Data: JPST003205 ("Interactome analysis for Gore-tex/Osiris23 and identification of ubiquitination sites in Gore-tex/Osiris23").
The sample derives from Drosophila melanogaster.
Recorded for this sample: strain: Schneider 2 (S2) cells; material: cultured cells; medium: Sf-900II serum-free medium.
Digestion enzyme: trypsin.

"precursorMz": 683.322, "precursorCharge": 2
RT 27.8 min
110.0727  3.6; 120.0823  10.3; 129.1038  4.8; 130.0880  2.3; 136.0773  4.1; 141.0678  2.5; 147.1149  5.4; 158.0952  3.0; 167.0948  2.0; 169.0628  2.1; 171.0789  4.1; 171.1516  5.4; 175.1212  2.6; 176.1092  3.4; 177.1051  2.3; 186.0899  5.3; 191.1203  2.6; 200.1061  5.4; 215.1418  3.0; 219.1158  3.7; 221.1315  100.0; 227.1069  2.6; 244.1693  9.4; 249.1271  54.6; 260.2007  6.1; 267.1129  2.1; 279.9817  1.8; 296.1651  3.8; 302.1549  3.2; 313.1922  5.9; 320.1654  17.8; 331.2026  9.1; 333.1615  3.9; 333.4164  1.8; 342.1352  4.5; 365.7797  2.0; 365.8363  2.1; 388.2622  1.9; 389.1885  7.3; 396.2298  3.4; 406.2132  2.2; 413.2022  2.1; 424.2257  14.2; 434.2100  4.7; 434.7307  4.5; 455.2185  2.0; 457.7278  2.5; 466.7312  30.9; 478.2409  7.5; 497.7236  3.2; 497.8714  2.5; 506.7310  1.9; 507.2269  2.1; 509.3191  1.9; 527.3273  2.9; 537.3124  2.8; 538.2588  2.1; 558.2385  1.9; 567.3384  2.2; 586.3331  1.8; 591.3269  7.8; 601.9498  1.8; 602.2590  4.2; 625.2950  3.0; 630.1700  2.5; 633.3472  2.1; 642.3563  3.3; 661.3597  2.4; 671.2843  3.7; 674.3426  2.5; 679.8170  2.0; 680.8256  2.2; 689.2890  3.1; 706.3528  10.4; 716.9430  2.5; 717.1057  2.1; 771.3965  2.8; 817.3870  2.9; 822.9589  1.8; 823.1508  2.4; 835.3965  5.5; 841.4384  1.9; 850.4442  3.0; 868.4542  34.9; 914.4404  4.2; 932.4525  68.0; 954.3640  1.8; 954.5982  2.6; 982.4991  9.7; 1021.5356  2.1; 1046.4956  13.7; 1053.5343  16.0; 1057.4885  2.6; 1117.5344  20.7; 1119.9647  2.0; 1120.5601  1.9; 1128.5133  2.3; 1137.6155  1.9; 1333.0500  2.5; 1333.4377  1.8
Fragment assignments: immonium F at 120.0823, y1-H2O at 129.1038, y1-NH3 at 130.0880, y1 at 147.1149, int(AN-CO) at 158.0952, int(AN) at 186.0899, int(FA-CO) at 191.1203, int(FA) at 219.1158, a2 at 221.1315, int(PE) at 227.1069, y2 at 244.1693, b2 at 249.1271, b3-H2O at 302.1549, y3-H2O at 313.1922, b3 at 320.1654, y3 at 331.2026, int(FAN) at 333.1615, int(PED) at 342.1352, a4 at 406.2132, b4 at 434.2100, y8-CH4SO²⁺ at 434.7307, int(PEDL) at 455.2185, y8-H2O²⁺ at 457.7278, y8²⁺ at 466.7312, y4 at 478.2409, y5-CH4SO at 527.3273, y5 at 591.3269, int(PEDLM(ox)) at 602.2590, y6-CH4SO at 642.3563, int(PEDLM(ox)S) at 689.2890, y6 at 706.3528, y7-CH4SO at 771.3965, y7-H2O at 817.3870, y7 at 835.3965, y8-CH4SO at 868.4542, y8-H2O at 914.4404, y8 at 932.4525, y9-CH4SO at 982.4991, y9 at 1046.4956, y10-CH4SO at 1053.5343, y10 at 1117.5344
Best match: TFANPEDLM(ox)SPK (99%)
Mods: oxidation on M9
Intensity explained: 75%
Cleavages seen: 10 of 11
Precursor neutral mass: 1364.629 Da
Order taken from the database: T1-F2